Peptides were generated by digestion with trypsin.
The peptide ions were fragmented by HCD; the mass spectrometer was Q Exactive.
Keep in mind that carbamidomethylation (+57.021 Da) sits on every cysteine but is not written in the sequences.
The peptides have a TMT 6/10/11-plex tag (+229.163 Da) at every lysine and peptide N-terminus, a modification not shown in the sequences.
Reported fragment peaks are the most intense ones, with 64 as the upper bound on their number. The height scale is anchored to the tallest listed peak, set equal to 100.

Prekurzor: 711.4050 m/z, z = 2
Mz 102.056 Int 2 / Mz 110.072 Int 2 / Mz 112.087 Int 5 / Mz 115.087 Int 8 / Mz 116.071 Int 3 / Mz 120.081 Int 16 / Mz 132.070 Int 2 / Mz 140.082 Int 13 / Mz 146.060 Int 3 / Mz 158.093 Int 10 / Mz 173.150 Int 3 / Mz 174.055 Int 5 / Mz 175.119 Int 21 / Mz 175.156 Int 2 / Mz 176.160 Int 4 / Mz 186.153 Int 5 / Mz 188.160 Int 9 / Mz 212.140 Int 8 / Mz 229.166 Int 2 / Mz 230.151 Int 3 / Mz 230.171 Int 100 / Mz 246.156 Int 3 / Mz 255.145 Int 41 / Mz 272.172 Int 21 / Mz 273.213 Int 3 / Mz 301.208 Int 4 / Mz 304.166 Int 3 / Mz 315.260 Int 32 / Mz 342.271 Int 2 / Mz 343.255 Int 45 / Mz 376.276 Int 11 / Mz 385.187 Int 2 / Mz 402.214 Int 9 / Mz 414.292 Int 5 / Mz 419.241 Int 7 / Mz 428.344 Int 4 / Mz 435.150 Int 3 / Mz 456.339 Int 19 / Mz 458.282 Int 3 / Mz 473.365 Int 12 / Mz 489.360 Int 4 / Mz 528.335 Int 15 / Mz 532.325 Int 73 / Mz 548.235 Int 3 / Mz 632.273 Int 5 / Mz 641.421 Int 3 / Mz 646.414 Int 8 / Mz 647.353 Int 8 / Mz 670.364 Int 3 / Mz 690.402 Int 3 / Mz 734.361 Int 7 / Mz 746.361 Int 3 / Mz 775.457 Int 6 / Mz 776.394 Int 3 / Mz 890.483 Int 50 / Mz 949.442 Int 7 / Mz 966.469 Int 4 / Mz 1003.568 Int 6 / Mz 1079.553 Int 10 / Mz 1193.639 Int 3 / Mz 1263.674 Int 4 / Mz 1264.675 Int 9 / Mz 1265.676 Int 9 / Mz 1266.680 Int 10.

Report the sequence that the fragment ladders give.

Neutral precursor mass: 1420.795 Da, from m/z 711.4050 at charge 2+.

Here is the y series, read from the C-terminus and starting from water plus a proton (19.018):
y1 175.119: +156.101 = R
y2 272.172: +97.053 = P
y3 419.241: +147.069 = F
y4 532.325: +113.084 = L/I
y5 647.353: +115.028 = D
y6 776.394: +129.041 = E
y7 966.469: +190.075 = W(+3.99)
y8 1079.553: +113.084 = L/I
The whole peptide (MH+) lies 342.25 above the last y ion, matching L/I with the terminal +229.16

With a proton (1.007) as the starting point, the b ladder from the N-terminus reads:
b1 343.255: +342.248 = L/I with the terminal +229.16
b2 456.339: +113.084 = L/I
b3 646.414: +190.075 = W(+3.99)
b4 775.457: +129.043 = E
b5 890.483: +115.026 = D
b6 1003.568: +113.085 = L/I
The whole peptide (MH+ - H2O) lies 400.22 above the last b ion, matching a gap of unknown composition

IIW[+3.9949]EDIFPR is the matched peptide, and its calculated mass is 1420.792 Da. The ladders do not distinguish L from I.

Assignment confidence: high, 90%
Fragment matches: immonium E 102.056, immonium R-NH3 112.087, immonium F 120.081, y1-NH3 158.093, y1 175.119, cleaved tag 230.171, y2-NH3 255.145, y2 272.172, int(IW[+3.9949]) 304.166, a1 315.260, b1 343.255, y3-NH3 402.214, y3 419.241, a2 428.344, int(W[+3.9949]ED) 435.150, b2 456.339, y4 532.325, int(IW[+3.9949]ED) 548.235, b3 646.414, y5 647.353, b4 775.457, y6 776.394, b5 890.483, y7-NH3 949.442, y7 966.469, b6 1003.568, y8 1079.553